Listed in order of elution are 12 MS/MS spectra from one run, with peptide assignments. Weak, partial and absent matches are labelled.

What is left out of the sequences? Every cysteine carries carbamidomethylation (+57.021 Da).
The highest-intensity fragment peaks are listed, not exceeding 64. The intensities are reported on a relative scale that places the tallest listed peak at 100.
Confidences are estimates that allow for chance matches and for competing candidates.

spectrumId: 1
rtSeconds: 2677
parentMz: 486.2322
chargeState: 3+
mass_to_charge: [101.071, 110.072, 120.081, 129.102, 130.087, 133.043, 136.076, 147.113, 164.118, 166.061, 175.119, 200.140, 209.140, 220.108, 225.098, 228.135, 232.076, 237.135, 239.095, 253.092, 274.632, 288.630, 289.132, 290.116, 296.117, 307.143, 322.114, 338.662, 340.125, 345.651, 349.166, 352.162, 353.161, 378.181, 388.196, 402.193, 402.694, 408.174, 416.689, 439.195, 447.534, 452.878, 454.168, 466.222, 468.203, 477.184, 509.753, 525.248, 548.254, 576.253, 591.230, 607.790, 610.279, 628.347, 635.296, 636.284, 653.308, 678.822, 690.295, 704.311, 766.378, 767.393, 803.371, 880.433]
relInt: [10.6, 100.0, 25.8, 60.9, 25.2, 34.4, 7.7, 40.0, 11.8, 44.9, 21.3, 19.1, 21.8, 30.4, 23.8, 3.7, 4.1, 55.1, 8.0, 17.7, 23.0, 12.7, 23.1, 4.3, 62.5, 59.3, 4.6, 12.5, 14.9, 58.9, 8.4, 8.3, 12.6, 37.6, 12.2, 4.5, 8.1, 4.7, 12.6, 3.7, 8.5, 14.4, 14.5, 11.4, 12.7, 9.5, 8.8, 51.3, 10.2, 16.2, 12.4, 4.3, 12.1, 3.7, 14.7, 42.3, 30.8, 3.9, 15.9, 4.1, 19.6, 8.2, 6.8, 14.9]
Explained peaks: 147.113 is y1+, 307.143 is y2+, 378.181 is y3+, 525.248 is y4+, 653.308 is y5+, 880.433 is y7+, 610.279 is y10++, 452.878 is y11+++, 237.135 is b2+, 352.162 is b3+, 439.195 is b4+, 576.253 is b5+, 288.630 is b5++, 690.295 is b6+, 345.651 is b6++, 803.371 is b7+, 402.193 is b7++, 466.222 is b8++, 129.102 is y1-H2O+, 130.087 is y1-NH3+, 289.132 is y2-H2O+, 290.116 is y2-NH3+, 636.284 is y5-NH3+, 209.140 is a2+, 548.254 is a5+, 200.140 is internal NI-CO, 225.098 is internal SH, 228.135 is internal NI, 232.076 is internal AC, 253.092 is internal HD, 322.114 is internal HDS-H2O, 340.125 is internal HDS, 454.168 is internal DSHN, 477.184 is internal HDSH, 101.071 is imm(Q), 110.072 is imm(H), 120.081 is imm(F), 133.043 is imm(C(cam)), 402.694 is b7++ isotope
Peptide call: VHDSHNIQFACK picked at isotope +1
Probability correct: 0.99
Also possible: none in contention
Modifications: only the fixed ones
Chemical formula: C62H94N20O19S
Share of listed intensity explained: 71%
Backbone bonds with an ion: 11 of 11
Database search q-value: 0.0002
Residues the ladder does not order: none

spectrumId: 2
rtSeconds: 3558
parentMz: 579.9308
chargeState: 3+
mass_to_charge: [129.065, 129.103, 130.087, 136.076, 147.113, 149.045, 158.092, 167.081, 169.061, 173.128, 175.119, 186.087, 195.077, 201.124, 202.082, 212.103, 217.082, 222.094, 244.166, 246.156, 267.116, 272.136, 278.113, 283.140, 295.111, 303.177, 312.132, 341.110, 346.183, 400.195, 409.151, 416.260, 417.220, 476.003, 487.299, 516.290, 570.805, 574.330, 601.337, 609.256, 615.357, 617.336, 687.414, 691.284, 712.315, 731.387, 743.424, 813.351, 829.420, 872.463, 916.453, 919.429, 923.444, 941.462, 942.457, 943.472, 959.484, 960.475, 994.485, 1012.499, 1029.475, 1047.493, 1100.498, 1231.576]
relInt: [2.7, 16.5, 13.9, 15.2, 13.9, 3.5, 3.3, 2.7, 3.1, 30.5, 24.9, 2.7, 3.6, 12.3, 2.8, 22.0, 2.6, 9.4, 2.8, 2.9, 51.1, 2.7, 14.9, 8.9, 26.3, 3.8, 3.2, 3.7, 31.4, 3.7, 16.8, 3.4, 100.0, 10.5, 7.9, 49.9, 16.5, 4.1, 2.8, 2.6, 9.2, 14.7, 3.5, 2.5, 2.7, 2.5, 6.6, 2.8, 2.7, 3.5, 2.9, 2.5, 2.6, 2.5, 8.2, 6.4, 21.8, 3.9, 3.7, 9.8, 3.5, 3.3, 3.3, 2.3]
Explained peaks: 175.119 is y1+, 346.183 is y3+, 417.220 is y4+, 516.290 is y5+, 617.336 is y6+, 1231.576 is y13+, 295.111 is b2+, 409.151 is b3+, 691.284 is b6+, 158.092 is y1-NH3+, 272.136 is y2-NH3+, 400.195 is y4-NH3+, 941.462 is y10-H2O+, 1029.475 is y11-NH3+, 1100.498 is y12-NH3+, 267.116 is a2+, 129.065 is internal AG, 173.128 is internal TV-CO, 186.087 is internal NA, 201.124 is internal TV, 202.082 is internal SGG, 212.103 is internal NP, 278.113 is internal YN, 283.140 is internal PNA, 136.076 is imm(Y), 942.457 is y10-H2O+ isotope
Peptide call: MYNPNASGGNNTVAGNR picked at isotope +1
Probability correct: 0.98
Also possible: none in contention
Modifications: none
Chemical formula: C69H109N25O26S
Share of listed intensity explained: 67%
Backbone bonds with an ion: 9 of 16
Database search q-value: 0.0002
Residues the ladder does not order: M1-Y2, N5-A6, S7-N11, G15-N16

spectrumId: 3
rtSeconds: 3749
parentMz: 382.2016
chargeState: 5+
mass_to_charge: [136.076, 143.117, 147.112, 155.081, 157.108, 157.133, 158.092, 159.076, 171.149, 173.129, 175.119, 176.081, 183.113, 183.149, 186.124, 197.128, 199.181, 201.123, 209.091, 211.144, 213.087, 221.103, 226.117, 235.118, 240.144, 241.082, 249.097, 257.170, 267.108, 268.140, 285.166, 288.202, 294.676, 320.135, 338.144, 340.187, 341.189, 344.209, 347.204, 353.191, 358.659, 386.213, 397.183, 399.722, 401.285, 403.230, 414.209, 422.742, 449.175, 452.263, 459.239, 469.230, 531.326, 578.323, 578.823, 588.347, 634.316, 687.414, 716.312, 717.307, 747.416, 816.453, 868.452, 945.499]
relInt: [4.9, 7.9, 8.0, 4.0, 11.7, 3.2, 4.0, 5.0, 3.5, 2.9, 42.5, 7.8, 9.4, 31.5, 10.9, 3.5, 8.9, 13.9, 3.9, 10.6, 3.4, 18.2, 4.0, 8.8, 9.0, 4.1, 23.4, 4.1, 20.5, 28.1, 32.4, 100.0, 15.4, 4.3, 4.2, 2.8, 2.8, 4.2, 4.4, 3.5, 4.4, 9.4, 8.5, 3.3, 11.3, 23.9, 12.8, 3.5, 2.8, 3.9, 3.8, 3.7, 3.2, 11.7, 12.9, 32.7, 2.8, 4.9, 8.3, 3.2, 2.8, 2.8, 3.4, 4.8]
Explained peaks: 175.119 is y1+, 288.202 is y2+, 403.230 is y3+, 531.326 is y4+, 588.347 is y5+, 294.676 is y5++, 687.414 is y6+, 344.209 is y6++, 816.453 is y7+, 945.499 is y8+, 578.323 is y10++, 285.166 is b2+, 414.209 is b3+, 157.108 is y1-H2O+, 158.092 is y1-NH3+, 399.722 is y7-H2O++, 268.140 is b2-NH3+, 397.183 is b3-NH3+, 257.170 is a2+, 386.213 is a3+, 183.149 is internal PI-CO, 186.124 is internal GK, 211.144 is internal PI, 235.118 is internal HP, 249.097 is internal EH-H2O, 267.108 is internal EH, 320.135 is internal AEH-H2O, 338.144 is internal AEH, 340.187 is internal PIE, 469.230 is internal PIEE, 578.823 is y10++ isotope
Peptide call: RQEAEHPIEEVGKDLR picked at isotope +1
Probability correct: 0.99
Also possible: none in contention
Modifications: none
Chemical formula: C80H132N26O28
Share of listed intensity explained: 73%
Backbone bonds with an ion: 11 of 15
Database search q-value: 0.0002
Residues the ladder does not order: R1-Q2, A4-H6, P7-I8

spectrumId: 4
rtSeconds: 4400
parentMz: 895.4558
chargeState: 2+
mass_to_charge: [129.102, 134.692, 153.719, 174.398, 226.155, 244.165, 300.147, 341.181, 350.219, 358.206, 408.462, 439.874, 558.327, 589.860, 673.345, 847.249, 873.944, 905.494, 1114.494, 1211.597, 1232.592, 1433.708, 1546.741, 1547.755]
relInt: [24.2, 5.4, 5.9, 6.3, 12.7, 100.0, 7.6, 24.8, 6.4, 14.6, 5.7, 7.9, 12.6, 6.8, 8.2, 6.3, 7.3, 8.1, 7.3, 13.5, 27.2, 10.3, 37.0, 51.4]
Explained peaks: 244.165 is y2+, 358.206 is y3+, 558.327 is y5+, 673.345 is y6+, 905.494 is b8+, 1232.592 is b11+, 1546.741 is b14+, 129.102 is y1-H2O+, 226.155 is y2-H2O+, 341.181 is y3-NH3+, 1547.755 is b14+ isotope
Peptide call: VSGTVYQR(+14.02)PDDSLNPK
Probability correct: 0.20
Also possible: VSGTVYQRPD(+14.02)DSLNPK (0.10)
Same sequence; the site is what is uncertain.

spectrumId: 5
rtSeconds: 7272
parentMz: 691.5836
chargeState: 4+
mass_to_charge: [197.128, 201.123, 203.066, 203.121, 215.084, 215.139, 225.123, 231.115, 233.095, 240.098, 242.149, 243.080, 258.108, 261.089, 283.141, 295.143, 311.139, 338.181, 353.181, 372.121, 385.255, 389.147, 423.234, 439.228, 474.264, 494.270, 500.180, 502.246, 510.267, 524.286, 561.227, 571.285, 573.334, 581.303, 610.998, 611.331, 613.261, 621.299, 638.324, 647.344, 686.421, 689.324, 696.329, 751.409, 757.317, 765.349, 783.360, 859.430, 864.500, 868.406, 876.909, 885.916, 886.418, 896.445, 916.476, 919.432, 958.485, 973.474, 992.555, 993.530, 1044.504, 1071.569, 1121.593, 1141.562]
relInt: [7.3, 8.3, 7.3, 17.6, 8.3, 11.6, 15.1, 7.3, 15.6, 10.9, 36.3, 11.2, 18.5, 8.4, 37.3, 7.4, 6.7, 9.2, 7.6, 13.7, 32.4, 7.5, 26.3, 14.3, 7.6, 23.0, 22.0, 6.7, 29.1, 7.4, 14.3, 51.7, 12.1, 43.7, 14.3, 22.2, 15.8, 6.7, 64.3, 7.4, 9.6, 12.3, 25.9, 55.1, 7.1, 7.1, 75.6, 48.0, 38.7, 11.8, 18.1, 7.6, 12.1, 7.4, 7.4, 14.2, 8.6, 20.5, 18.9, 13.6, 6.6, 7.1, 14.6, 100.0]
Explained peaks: 423.234 is y3+, 494.270 is y4+, 581.303 is y5+, 696.329 is y6+, 783.360 is y7+, 896.445 is y8+, 231.115 is b2+, 919.432 is b8+, 885.916 is b16++, 765.349 is y7-H2O+, 876.909 is b16-H2O++, 203.121 is a2+, 338.181 is internal HLS, 439.228 is internal HLST, 561.227 is internal PYQGD, 886.418 is b16++ isotope
Peptide call: MVKPYQGDPQMGHLSTPISDSAFTR
Probability correct: 0.90
Also possible: none in contention
Modifications: none
Chemical formula: C120H187N33O38S2
Share of listed intensity explained: 26%
Backbone bonds with an ion: 9 of 24
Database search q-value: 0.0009
Specificity: one end was not made by the enzyme
Residues the ladder does not order: M1-V2, K3-D8, P9-T16, F23-R25

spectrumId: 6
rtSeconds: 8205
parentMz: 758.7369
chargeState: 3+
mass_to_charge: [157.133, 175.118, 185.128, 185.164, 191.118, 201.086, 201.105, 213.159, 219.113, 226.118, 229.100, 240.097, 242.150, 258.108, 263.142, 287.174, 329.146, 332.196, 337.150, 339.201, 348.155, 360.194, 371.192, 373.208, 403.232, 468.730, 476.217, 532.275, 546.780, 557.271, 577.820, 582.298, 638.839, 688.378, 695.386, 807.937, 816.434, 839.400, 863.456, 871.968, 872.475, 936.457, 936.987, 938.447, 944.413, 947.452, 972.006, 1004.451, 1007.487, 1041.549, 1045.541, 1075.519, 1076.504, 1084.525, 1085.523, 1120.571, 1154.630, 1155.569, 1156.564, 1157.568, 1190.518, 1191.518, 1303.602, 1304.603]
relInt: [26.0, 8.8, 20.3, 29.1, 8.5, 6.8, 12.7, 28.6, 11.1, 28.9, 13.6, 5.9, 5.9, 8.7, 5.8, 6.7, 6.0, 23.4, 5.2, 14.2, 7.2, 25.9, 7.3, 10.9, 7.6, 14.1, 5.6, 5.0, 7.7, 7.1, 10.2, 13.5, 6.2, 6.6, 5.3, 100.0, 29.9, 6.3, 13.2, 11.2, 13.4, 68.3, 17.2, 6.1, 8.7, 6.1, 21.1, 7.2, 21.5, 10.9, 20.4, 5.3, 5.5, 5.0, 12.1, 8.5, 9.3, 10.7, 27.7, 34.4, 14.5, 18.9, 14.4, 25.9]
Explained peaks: 175.118 is y1+, 546.780 is y10++, 582.298 is y11++, 638.839 is y12++, 695.386 is y13++, 807.937 is y15++, 871.968 is y16++, 972.006 is y18++, 1045.541 is y19++, 185.128 is b2+, 332.196 is b3+, 403.232 is b4+, 532.275 is b5+, 1075.519 is y10-NH3+, 1041.549 is b20-H2O++, 157.133 is a2+, 226.118 is internal APG, 329.146 is internal AEQ, 339.201 is internal PQL, 348.155 is internal FAE, 872.475 is y16++ isotope
Peptide call: ALFAEQPQLIAPGGNAYTSR(+14.02)R
Probability correct: 0.75
Also possible: none in contention

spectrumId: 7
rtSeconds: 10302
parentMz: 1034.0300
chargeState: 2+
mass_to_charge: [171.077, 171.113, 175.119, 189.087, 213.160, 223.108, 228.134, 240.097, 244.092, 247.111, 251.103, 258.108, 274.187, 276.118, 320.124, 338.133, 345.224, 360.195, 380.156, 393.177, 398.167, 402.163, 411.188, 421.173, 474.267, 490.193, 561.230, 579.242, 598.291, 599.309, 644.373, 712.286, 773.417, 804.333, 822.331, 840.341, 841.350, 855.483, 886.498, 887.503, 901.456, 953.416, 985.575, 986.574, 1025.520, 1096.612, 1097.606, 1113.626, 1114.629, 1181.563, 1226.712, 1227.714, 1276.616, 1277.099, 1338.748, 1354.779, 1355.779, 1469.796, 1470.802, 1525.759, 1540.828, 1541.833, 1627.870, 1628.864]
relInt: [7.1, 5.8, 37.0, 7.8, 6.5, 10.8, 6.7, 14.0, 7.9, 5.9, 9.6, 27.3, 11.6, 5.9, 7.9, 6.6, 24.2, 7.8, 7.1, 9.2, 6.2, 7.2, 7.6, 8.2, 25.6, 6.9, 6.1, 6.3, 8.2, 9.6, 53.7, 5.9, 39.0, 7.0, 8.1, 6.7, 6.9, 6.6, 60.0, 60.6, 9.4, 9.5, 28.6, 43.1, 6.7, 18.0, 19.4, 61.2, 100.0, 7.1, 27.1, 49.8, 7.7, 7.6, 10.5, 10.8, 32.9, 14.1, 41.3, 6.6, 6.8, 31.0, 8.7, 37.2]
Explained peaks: 175.119 is y1+, 274.187 is y2+, 345.224 is y3+, 474.267 is y4+, 644.373 is y6+, 773.417 is y7+, 886.498 is y8+, 985.575 is y9+, 1113.626 is y10+, 1226.712 is y11+, 1354.779 is y12+, 1469.796 is y13+, 1540.828 is y14+, 1627.870 is y15+, 189.087 is b2+, 276.118 is b3+, 712.286 is b7+, 840.341 is b8+, 953.416 is b9+, 171.077 is b2-H2O+, 258.108 is b3-H2O+, 421.173 is b4-H2O+, 579.242 is b6-H2O+, 822.331 is b8-H2O+, 1276.616 is b12-NH3+, 171.113 is internal GL, 213.160 is internal VL, 223.108 is internal SY-CO, 228.134 is internal QV, 244.092 is internal DQ, 251.103 is internal SY, 320.124 is internal SSY-H2O, 338.133 is internal SSY, 402.163 is internal SADQ, 841.350 is b8+ isotope, 887.503 is y8+ isotope, 986.574 is y9+ isotope, 1114.629 is y10+ isotope, 1227.714 is y11+ isotope, 1355.779 is y12+ isotope, 1470.802 is y13+ isotope, 1541.833 is y14+ isotope, 1628.864 is y15+ isotope
Peptide call: TSSYSADQIQVLEGLEAVR picked at isotope +1
Probability correct: 0.99
Also possible: none in contention
Modifications: none
Chemical formula: C88H144N24O33
Share of listed intensity explained: 84%
Backbone bonds with an ion: 16 of 18
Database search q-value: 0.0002
Residues the ladder does not order: T1-S2, G14-L15

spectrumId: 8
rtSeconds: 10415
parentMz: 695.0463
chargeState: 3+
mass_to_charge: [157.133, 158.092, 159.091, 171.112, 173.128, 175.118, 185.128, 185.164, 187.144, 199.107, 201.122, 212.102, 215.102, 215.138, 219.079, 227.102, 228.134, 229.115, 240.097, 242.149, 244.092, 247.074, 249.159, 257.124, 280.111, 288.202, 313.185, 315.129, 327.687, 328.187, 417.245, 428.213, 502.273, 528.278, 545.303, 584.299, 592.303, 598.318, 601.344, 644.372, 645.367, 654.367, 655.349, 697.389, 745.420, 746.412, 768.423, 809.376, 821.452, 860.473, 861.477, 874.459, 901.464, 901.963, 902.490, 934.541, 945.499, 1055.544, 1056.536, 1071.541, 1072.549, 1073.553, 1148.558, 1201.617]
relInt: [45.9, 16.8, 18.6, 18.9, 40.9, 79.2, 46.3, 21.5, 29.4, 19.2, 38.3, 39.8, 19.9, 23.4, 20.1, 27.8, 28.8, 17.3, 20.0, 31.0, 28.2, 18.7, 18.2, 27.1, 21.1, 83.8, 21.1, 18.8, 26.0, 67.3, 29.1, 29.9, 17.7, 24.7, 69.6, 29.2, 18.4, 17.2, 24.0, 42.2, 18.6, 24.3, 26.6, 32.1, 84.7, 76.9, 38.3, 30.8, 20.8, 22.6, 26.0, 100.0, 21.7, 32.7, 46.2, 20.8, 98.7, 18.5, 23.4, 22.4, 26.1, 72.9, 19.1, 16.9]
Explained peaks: 175.118 is y1+, 288.202 is y2+, 417.245 is y3+, 545.303 is y4+, 644.372 is y5+, 745.420 is y6+, 874.459 is y7+, 945.499 is y8+, 1073.553 is y9+, 1201.617 is y10+, 185.128 is b2+, 428.213 is b4+, 598.318 is b6+, 697.389 is b7+, 768.423 is b8+, 158.092 is y1-NH3+, 528.278 is y4-NH3+, 1055.544 is y9-H2O+, 1056.536 is y9-NH3+, 592.303 is y10-H2O++, 157.133 is a2+, 171.112 is internal LG, 173.128 is internal TV-CO, 201.122 is internal TV, 228.134 is internal VQ, 242.149 is internal QL, 244.092 is internal DQ, 257.124 is internal QQ, 313.185 is internal ALQ, 315.129 is internal ADQ
Peptide call: IADQLGVALQQAETVQELR picked at isotope +1
Probability correct: 0.99
Also possible: none in contention
Modifications: none
Chemical formula: C89H152N26O31
Share of listed intensity explained: 58%
Backbone bonds with an ion: 15 of 18
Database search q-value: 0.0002
Residues the ladder does not order: I1-A2, D3-Q4, L5-G6

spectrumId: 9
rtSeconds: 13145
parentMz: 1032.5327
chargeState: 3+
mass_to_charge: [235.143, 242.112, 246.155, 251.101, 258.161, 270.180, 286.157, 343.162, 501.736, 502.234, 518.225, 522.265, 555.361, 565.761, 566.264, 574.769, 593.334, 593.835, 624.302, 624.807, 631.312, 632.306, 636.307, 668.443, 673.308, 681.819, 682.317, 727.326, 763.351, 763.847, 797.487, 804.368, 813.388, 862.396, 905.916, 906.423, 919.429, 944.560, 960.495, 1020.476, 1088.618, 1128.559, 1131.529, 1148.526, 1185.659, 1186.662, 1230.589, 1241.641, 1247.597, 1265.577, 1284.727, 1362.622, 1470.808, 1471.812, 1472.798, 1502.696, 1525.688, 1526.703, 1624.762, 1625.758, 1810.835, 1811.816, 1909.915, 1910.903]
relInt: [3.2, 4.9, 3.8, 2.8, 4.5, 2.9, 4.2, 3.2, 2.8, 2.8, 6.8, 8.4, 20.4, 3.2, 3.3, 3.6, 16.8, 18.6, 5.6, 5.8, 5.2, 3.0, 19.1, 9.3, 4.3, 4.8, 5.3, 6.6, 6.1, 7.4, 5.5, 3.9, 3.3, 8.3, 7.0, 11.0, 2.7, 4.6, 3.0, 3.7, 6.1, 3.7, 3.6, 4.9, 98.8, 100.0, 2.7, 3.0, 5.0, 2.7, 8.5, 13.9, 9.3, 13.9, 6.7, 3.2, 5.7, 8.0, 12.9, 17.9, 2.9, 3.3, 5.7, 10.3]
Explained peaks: 246.155 is y2+, 555.361 is y5+, 668.443 is y6+, 797.487 is y7+, 944.560 is y8+, 1088.618 is y10+, 1185.659 is y11+, 593.334 is y11++, 1284.727 is y12+, 1470.808 is y13+, 522.265 is b5+, 636.307 is b6+, 862.396 is b8+, 919.429 is b9+, 1020.476 is b10+, 1148.526 is b11+, 574.769 is b11++, 1247.597 is b12+, 624.302 is b12++, 1362.622 is b13+, 681.819 is b13++, 1525.688 is b14+, 763.351 is b14++, 1624.762 is b15+, 1810.835 is b16+, 905.916 is b16++, 1909.915 is b17+, 501.736 is b10-H2O++, 502.234 is b10-NH3++, 565.761 is b11-H2O++, 566.264 is b11-NH3++, 1230.589 is b12-NH3+, 673.308 is b13-NH3++, 804.368 is b15-NH3++, 242.112 is internal PGS, 258.161 is internal VW-CO, 286.157 is internal VW, 343.162 is internal QVD, 518.225 is internal PGSFE, 631.312 is internal PGSFEI, 593.835 is y11++ isotope, 624.807 is b12++ isotope, 682.317 is b13++ isotope, 763.847 is b14++ isotope, 906.423 is b16++ isotope, 1186.662 is y11+ isotope, 1471.812 is y13+ isotope, 1526.703 is b14+ isotope, 1625.758 is b15+ isotope, 1910.903 is b17+ isotope
Peptide call: HGIDVNPEGTQVDYVWVPGSFEIPLVAR picked at isotope +1
Probability correct: 0.99
Also possible: none in contention
Modifications: none
Chemical formula: C142H212N36O42
Share of listed intensity explained: 92%
Backbone bonds with an ion: 18 of 27
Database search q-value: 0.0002
Residues the ladder does not order: H1-V5, P7-E8, G19-S20, P24-V26, A27-R28

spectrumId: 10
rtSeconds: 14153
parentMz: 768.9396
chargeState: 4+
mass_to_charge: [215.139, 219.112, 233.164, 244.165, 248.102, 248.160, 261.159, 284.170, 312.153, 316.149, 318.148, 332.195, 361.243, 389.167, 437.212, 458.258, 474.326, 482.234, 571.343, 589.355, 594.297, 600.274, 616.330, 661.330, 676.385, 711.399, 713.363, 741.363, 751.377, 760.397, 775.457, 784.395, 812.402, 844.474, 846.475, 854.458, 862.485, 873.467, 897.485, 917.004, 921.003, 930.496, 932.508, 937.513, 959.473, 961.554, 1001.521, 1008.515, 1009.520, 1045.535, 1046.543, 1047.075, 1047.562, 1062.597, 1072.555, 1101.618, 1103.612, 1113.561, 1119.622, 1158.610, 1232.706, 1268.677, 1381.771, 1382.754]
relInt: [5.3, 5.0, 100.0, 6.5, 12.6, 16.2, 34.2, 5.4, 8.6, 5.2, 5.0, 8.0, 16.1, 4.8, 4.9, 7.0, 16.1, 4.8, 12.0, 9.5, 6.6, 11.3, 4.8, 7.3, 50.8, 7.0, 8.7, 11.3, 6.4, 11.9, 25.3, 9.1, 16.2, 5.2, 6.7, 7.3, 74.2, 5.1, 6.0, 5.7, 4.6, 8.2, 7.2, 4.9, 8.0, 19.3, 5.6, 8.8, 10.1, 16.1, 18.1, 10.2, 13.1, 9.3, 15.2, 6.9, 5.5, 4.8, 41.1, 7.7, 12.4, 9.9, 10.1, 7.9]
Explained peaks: 248.160 is y2+, 361.243 is y3+, 474.326 is y4+, 589.355 is y5+, 676.385 is y6+, 775.457 is y7+, 862.485 is y8+, 961.554 is y9+, 1062.597 is y10+, 1119.622 is y11+, 1232.706 is y12+, 937.513 is y27+++, 261.159 is b2+, 332.195 is b3+, 854.458 is b8+, 1001.521 is b9+, 1072.555 is b10+, 1268.677 is b12+, 1381.771 is b13+, 571.343 is y5-H2O+, 844.474 is y8-H2O+, 1101.618 is y11-H2O+, 1047.075 is b20-NH3++, 233.164 is a2+, 215.139 is internal TL, 219.112 is internal FA, 316.149 is internal SDI, 389.167 is internal SVSD, 458.258 is internal IKDT
Peptide call: LFANTGIHFAPVIKDTLLGTVSVSDILTK picked at isotope +2
Probability correct: 0.99
Also possible: none in contention
Modifications: none
Chemical formula: C142H232N34O41
Share of listed intensity explained: 65%
Backbone bonds with an ion: 18 of 28
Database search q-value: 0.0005
Residues the ladder does not order: L1-F2, N4-H8, P11-V12, K14-L17, T28-K29

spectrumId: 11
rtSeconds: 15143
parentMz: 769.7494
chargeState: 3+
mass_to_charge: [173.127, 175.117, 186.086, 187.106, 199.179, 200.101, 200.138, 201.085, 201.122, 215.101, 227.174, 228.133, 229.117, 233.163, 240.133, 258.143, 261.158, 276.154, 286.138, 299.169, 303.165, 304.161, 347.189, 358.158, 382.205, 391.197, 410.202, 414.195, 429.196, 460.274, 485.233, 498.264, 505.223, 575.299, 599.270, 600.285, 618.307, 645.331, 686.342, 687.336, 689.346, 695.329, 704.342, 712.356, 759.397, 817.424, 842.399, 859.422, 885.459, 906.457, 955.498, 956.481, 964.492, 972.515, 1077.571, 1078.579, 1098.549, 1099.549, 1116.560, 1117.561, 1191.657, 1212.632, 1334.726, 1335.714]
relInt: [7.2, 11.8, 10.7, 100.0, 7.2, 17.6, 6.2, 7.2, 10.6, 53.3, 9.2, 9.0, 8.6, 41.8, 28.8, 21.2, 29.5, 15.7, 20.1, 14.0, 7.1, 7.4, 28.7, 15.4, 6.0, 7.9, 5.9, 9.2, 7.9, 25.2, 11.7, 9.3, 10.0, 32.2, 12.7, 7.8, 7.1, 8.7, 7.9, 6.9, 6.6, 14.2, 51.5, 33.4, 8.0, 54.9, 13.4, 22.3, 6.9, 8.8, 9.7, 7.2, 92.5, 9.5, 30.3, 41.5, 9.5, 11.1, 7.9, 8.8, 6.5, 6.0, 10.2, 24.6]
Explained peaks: 276.154 is y2+, 347.189 is y3+, 460.274 is y4+, 575.299 is y5+, 704.342 is y6+, 817.424 is y7+, 964.492 is y8+, 1077.571 is y9+, 215.101 is b2+, 286.138 is b3+, 414.195 is b4+, 485.233 is b5+, 599.270 is b6+, 712.356 is b7+, 859.422 is b8+, 972.515 is b9+, 1116.560 is b11+, 695.329 is b7-NH3+, 842.399 is b8-NH3+, 1098.549 is b11-H2O+, 187.106 is a2+, 258.143 is a3+, 173.127 is internal SL-CO, 186.086 is internal AN, 199.179 is internal LI-CO, 200.101 is internal AQ, 200.138 is internal NI-CO, 201.085 is internal AE, 201.122 is internal SL, 227.174 is internal LI, 228.133 is internal NI, 229.117 is internal DL, 233.163 is internal IF-CO, 261.158 is internal IF, 299.169 is internal VAQ, 358.158 is internal IED, 429.196 is internal EDLA, 505.223 is internal FIED, 1078.579 is y9+ isotope, 1099.549 is b11-H2O+ isotope, 1117.561 is b11+ isotope
Peptide call: DVAQANIFIGSLIFIEDLAEK picked at isotope +1
Probability correct: 0.99
Also possible: none in contention
Modifications: none
Chemical formula: C106H168N24O33
Share of listed intensity explained: 81%
Backbone bonds with an ion: 17 of 20
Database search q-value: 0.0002
Residues the ladder does not order: D1-V2, G10-S11, E20-K21

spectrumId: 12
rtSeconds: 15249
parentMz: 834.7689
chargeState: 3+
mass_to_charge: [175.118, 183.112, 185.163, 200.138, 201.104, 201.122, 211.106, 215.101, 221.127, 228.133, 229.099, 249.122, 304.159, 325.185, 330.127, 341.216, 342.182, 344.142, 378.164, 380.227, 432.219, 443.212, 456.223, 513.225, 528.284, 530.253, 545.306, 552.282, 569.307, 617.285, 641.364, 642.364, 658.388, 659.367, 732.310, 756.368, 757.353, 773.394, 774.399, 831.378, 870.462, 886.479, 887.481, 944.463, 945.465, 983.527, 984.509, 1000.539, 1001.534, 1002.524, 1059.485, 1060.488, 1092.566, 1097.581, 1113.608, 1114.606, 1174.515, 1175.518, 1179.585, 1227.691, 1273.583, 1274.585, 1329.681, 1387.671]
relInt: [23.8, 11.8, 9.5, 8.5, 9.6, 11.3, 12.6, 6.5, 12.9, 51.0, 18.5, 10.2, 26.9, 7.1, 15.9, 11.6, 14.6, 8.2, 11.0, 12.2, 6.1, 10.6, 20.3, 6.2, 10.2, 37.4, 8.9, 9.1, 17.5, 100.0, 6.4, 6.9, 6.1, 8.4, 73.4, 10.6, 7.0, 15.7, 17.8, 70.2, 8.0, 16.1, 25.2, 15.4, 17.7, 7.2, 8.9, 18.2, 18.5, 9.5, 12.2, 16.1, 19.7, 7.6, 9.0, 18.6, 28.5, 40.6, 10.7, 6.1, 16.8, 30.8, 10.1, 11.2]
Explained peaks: 175.118 is y1+, 304.159 is y2+, 530.253 is y4+, 617.285 is y5+, 732.310 is y6+, 831.378 is y7+, 944.463 is y8+, 1059.485 is y9+, 1174.515 is y10+, 1273.583 is y11+, 228.133 is b2+, 325.185 is b3+, 456.223 is b4+, 569.307 is b5+, 773.394 is b7+, 886.479 is b8+, 1113.608 is b10+, 513.225 is y4-NH3+, 211.106 is b2-NH3+, 552.282 is b5-NH3+, 756.368 is b7-NH3+, 200.138 is a2+, 201.104 is internal PM-CO, 215.101 is internal VD, 229.099 is internal PM, 330.127 is internal VDD, 341.216 is internal LNL, 342.182 is internal PMI, 344.142 is internal DDI, 432.219 is internal GFLN, 443.212 is internal LVDD, 774.399 is b7+ isotope, 887.481 is b8+ isotope, 945.465 is y8+ isotope, 1060.488 is y9+ isotope, 1114.606 is b10+ isotope, 1175.518 is y10+ isotope, 1274.585 is y11+ isotope
Peptide call: LNPMIGFLNLLVDDIVDSPEER picked at isotope +3
Probability correct: 0.98
Also possible: none in contention
Modifications: none
Chemical formula: C111H179N27O36S
Share of listed intensity explained: 76%
Backbone bonds with an ion: 17 of 21
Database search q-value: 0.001
Residues the ladder does not order: L1-N2, G6-F7, N9-L10, P19-E20

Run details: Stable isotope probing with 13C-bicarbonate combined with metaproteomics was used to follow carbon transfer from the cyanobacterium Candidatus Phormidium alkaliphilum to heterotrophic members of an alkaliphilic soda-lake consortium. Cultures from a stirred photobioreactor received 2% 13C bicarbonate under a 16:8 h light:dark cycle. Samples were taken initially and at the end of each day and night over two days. Sample conditions: organism: cyanobacterial consortium (Candidatus Phormidium alkaliphilum with heterotrophic bacteria); material: cell pellet; treatment: 13C-bicarbonate (2% 13C); setting: stirred photobioreactor, 16:8 h light:dark. Enzyme: trypsin. The spectra come from Q Exactive, and fragmentation was by HCD.